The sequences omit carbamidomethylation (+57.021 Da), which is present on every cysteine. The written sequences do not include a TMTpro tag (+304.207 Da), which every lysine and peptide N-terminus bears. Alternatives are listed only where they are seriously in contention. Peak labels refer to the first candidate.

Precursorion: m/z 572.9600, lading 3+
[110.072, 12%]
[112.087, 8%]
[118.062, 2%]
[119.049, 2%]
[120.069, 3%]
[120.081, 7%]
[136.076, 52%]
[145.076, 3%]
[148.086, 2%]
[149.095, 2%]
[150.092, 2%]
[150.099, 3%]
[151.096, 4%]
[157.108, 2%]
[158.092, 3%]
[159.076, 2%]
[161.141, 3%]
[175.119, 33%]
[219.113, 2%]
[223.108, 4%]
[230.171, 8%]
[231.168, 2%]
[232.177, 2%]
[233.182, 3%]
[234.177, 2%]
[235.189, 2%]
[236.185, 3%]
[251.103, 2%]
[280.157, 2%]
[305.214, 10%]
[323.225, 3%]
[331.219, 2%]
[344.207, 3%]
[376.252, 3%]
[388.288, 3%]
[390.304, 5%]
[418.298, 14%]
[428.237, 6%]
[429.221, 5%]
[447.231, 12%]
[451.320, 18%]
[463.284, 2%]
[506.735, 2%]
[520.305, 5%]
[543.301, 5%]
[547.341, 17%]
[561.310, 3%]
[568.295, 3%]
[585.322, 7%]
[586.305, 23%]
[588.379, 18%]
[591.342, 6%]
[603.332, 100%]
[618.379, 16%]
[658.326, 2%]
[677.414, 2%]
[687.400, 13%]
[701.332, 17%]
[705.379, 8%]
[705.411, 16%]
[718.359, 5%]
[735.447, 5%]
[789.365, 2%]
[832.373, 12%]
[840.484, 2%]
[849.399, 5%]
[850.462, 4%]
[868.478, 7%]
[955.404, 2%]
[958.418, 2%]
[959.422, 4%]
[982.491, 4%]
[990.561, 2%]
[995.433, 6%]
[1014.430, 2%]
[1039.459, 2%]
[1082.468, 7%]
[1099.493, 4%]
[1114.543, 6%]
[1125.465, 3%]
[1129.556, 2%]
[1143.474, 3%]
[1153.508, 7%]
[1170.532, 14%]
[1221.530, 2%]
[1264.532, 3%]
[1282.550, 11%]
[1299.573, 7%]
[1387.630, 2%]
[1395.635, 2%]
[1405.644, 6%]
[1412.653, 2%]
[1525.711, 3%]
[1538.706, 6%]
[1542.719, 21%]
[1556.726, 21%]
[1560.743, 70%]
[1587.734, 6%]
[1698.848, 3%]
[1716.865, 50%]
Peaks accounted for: 175.12 y1 | 331.22 y2 | 603.33 y5 | 718.36 y6 | 849.40 y7 | 506.74 y8^2+ | 1099.49 y9 | 1170.53 y10 | 1299.57 y11 | 418.30 b1 | 547.34 b2 | 618.38 b3 | 705.41 b4 | 868.48 b5 | 1114.54 b7 | 157.11 y1-H2O | 158.09 y1-NH3 | 428.24 y3-NH3 | 585.32 y5-H2O | 586.31 y5-NH3 | 701.33 y6-NH3 | 832.37 y7-NH3 | 995.43 y8-NH3 | 1082.47 y9-NH3 | 1153.51 y10-NH3 | 1282.55 y11-NH3 | 687.40 b4-H2O | 850.46 b5-H2O | 390.30 a1 | 677.41 a4 | 840.48 a5 | 1716.87 prec | 159.08 int AS | 223.11 int SY-CO | 251.10 int SY | 429.22 int GTNR | 112.09 immonium R-NH3 | 136.08 immonium Y | 305.21 intact tag
Top hit: IEASYMDGTNRR 99%
Molecular formula: C65[13C]7H118N20[15N]2O24S
Calculated monoisotopic mass: 1715.8586 Da
Intensity explained: 60%
Bonds covered: 9 of 11
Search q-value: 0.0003
Taxon: Python bivittatus
Neutral mass: 1715.858 Da
Residues the ladder does not order: G8-N10

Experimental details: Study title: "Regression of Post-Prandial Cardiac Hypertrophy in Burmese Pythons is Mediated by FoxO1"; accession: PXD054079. Sample: Python bivittatus. Recorded for this sample: material: heart ventricle tissue; mixed: pooled feeding timepoints (TMT multiplex). Peptides were generated by digestion with trypsin. Instrument: Q Exactive HF-X. The peak lists were processed by MaxQuant, which moves fragments of known charge to their 1+ m/z.